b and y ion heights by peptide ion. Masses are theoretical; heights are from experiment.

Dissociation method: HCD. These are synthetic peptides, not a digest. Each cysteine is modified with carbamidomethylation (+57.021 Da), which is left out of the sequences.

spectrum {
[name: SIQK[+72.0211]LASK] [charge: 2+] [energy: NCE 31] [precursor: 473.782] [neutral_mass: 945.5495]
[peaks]
147.113, int 271 "y1"
201.123, int 340 "b2"
234.145, int 407 "y2"
305.182, int 263 "y3"
329.182, int 171 "b3"
373.724, int 40 "y6 2+"
418.266, int 214 "y4"
430.266, int 181 "y7 2+"
529.298, int 53 "b4"
618.382, int 383 "y5"
642.382, int 23 "b5"
713.419, int 6 "b6"
746.441, int 999 "y6"
}

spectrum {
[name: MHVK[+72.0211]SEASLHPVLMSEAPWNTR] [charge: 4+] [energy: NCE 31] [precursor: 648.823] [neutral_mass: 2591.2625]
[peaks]
175.119, int 107 "y1"
219.113, int 5 "b5 3+"
269.107, int 284 "b2"
276.167, int 40 "y2"
284.649, int 3 "b4 2+"
288.648, int 3 "y4 2+"
328.165, int 2 "b5 2+"
337.174, int 760 "y5 2+"
368.175, int 159 "b3"
372.693, int 75 "y6 2+"
390.210, int 163 "y3"
392.687, int 8 "b6 2+"
428.205, int 9 "b7 2+"
437.214, int 5 "y7 2+"
480.730, int 3 "y8 2+"
501.266, int 5 "b13 3+"
513.258, int 13 "y13 3+"
546.251, int 19 "y9 2+"
568.291, int 83 "b4"
573.957, int 6 "b15 3+"
576.289, int 310 "y4"
596.793, int 60 "b10 2+"
640.650, int 3 "b17 3+"
645.319, int 42 "b11 2+"
655.323, int 26 "b5"
673.342, int 999 "y5"
675.667, int 11 "y18 3+"
694.853, int 176 "b12 2+"
742.372, int 15 "y19 3+"
744.379, int 101 "y6"
751.395, int 303 "b13 2+"
769.383, int 3 "y13 2+"
775.395, int 2 "y20 3+"
784.366, int 30 "b6"
816.915, int 126 "b14 2+"
825.925, int 6 "y14 2+"
855.403, int 46 "b7"
860.431, int 39 "b15 2+"
869.441, int 6 "y15 2+"
873.421, int 53 "y7"
924.953, int 116 "b16 2+"
942.435, int 12 "b8"
960.453, int 65 "y8"
960.471, int 65 "b17 2+"
1055.519, int 44 "b9"
1192.578, int 85 "b10"
1204.578, int 4 "y10"
1388.699, int 1 "b12"
}

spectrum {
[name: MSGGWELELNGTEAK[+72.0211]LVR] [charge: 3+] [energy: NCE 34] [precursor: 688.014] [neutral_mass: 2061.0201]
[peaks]
175.119, int 843 "y1"
219.080, int 137 "b2"
274.187, int 447 "y2"
333.123, int 84 "b4"
387.271, int 387 "y3"
519.202, int 78 "b5"
587.388, int 436 "y4"
648.245, int 180 "b6"
658.425, int 999 "y5"
761.329, int 169 "b7"
787.467, int 983 "y6"
838.385, int 147 "b15 2+"
888.515, int 235 "y7"
890.371, int 217 "b8"
945.536, int 662 "y8"
1059.579, int 608 "y9"
1172.663, int 173 "y10"
}

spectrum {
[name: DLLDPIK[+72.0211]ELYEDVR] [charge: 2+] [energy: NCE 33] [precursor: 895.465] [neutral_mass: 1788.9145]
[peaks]
175.119, int 319 "y1"
229.118, int 699 "b2"
274.187, int 999 "y2"
342.202, int 107 "b3"
389.214, int 108 "y3"
457.229, int 93 "b4"
518.257, int 98 "y4"
667.354, int 101 "y10 2+"
667.366, int 101 "b6"
681.320, int 166 "y5"
794.404, int 253 "y6"
923.447, int 440 "y7"
1123.563, int 592 "y8"
1236.647, int 173 "y9"
1333.700, int 871 "y10"
1448.727, int 219 "y11"
}

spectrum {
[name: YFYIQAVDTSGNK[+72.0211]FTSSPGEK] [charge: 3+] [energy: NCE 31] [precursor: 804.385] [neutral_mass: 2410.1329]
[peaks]
147.113, int 249 "y1"
276.155, int 54 "y2"
311.139, int 639 "b2"
333.177, int 70 "y3"
430.230, int 999 "y4"
474.202, int 485 "b3"
517.262, int 362 "y5"
526.767, int 20 "y9 2+"
583.788, int 30 "y10 2+"
587.286, int 88 "b4"
604.294, int 326 "y6"
612.299, int 31 "y11 2+"
705.341, int 654 "y7"
706.339, int 383 "y13 2+"
715.345, int 34 "b5"
780.372, int 82 "b13 2+"
786.382, int 220 "b6"
852.410, int 572 "y8"
885.451, int 26 "b7"
904.430, int 48 "b15 2+"
1000.477, int 20 "b8"
1052.526, int 79 "y9"
1068.500, int 17 "b19 2+"
1101.525, int 12 "b9"
1124.542, int 43 "y20 2+"
1166.569, int 103 "y10"
1223.590, int 73 "y11"
1245.579, int 52 "b11"
1359.622, int 45 "b12"
1411.670, int 31 "y13"
}

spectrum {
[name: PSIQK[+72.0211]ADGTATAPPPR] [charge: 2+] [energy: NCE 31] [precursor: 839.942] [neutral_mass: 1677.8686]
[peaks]
175.119, int 128 "y1"
185.092, int 707 "b2"
272.172, int 999 "y2"
298.176, int 411 "b3"
369.224, int 323 "y3"
426.235, int 332 "b4"
435.222, int 94 "b8 2+"
466.277, int 983 "y4"
537.314, int 187 "y5"
626.351, int 95 "b5"
697.388, int 265 "b6"
709.399, int 138 "y7"
812.415, int 63 "b7"
867.468, int 529 "y9"
982.495, int 500 "y10"
1041.521, int 45 "b10"
1053.532, int 790 "y11"
1213.606, int 37 "b12"
1253.648, int 295 "y12"
1381.707, int 454 "y13"
}

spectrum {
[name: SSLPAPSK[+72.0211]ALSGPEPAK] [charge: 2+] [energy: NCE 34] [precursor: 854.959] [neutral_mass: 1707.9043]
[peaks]
147.113, int 225 "y1"
218.150, int 41 "y2"
288.155, int 308 "b3"
315.203, int 402 "y3"
385.208, int 65 "b4"
444.245, int 124 "y4"
456.245, int 999 "b5"
541.298, int 261 "y5"
553.298, int 66 "b6"
811.443, int 95 "y16 2+"
1024.567, int 71 "b10"
}

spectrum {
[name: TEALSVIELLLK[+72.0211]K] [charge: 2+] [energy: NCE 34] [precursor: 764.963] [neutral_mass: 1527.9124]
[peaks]
147.113, int 217 "y1"
231.098, int 999 "b2"
302.135, int 960 "b3"
347.229, int 445 "y2"
415.219, int 78 "b4"
460.313, int 242 "y3"
573.397, int 128 "y4"
686.481, int 123 "y5"
815.524, int 276 "y6"
928.608, int 398 "y7"
956.530, int 62 "b9"
1027.676, int 160 "y8"
1114.708, int 481 "y9"
1227.792, int 100 "y10"
1298.829, int 165 "y11"
}

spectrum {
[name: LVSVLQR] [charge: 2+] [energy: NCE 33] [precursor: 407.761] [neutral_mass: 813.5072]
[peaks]
175.119, int 999 "y1"
213.160, int 34 "b2"
300.192, int 162 "b3"
303.178, int 35 "y2"
399.260, int 70 "b4"
515.330, int 245 "y4"
701.430, int 577 "y6"
}

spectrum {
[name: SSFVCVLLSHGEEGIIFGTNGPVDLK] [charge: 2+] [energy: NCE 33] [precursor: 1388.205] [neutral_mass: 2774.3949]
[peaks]
147.113, int 501 "y1"
260.197, int 853 "y2"
322.140, int 666 "b3"
375.224, int 503 "y3"
421.208, int 451 "b4"
571.345, int 383 "y5"
581.239, int 400 "b5"
628.366, int 999 "y6"
680.307, int 516 "b6"
742.409, int 385 "y7"
793.391, int 313 "b7"
843.457, int 276 "y8"
891.955, int 105 "y17 2+"
900.479, int 980 "y9"
1047.547, int 799 "y10"
1048.555, int 523 "y20 2+"
1160.631, int 437 "y11"
1178.104, int 92 "y22 2+"
1187.588, int 168 "b11"
1273.715, int 110 "y12"
1316.630, int 233 "b12"
1330.737, int 218 "y13"
1445.673, int 245 "b13"
1459.779, int 200 "y14"
1502.694, int 259 "b14"
1588.822, int 247 "y15"
1615.778, int 309 "b15"
1645.843, int 405 "y16"
1728.863, int 308 "b16"
1782.902, int 147 "y17"
1869.934, int 310 "y18"
1875.931, int 127 "b17"
}

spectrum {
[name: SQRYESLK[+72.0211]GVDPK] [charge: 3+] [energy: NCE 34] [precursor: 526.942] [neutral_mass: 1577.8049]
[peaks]
147.113, int 249 "y1"
216.098, int 35 "b2"
244.166, int 999 "y2"
258.145, int 64 "y5 2+"
332.656, int 11 "b5 2+"
359.193, int 40 "y3"
372.199, int 70 "b3"
458.261, int 14 "y4"
515.282, int 320 "y5"
535.262, int 42 "b4"
664.305, int 175 "b5"
715.398, int 223 "y6"
751.337, int 240 "b6"
828.483, int 25 "y7"
864.421, int 204 "b7"
915.515, int 10 "y8"
1064.537, int 59 "b8"
1121.559, int 78 "b9"
}

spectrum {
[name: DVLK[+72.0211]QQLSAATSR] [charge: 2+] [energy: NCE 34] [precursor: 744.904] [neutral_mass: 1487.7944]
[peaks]
175.119, int 385 "y1"
215.103, int 256 "b2"
262.151, int 153 "y2"
328.187, int 149 "b3"
363.199, int 168 "y3"
434.236, int 97 "y4"
505.273, int 224 "y5"
528.303, int 98 "b4"
592.305, int 769 "y6"
614.333, int 122 "b11 2+"
656.361, int 61 "b5"
705.389, int 360 "y7"
784.420, int 58 "b6"
833.448, int 562 "y8"
961.506, int 999 "y9"
1161.622, int 435 "y10"
1274.706, int 62 "y11"
}

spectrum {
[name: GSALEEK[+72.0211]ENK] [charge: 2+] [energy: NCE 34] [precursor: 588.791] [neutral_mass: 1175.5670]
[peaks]
145.061, int 14 "b2"
147.113, int 116 "y1"
216.098, int 999 "b3"
261.156, int 166 "y2"
329.182, int 121 "b4"
390.198, int 110 "y3"
458.225, int 25 "b5"
587.267, int 15 "b6"
590.314, int 188 "y4"
719.357, int 338 "y5"
787.383, int 16 "b7"
848.400, int 510 "y6"
961.484, int 997 "y7"
}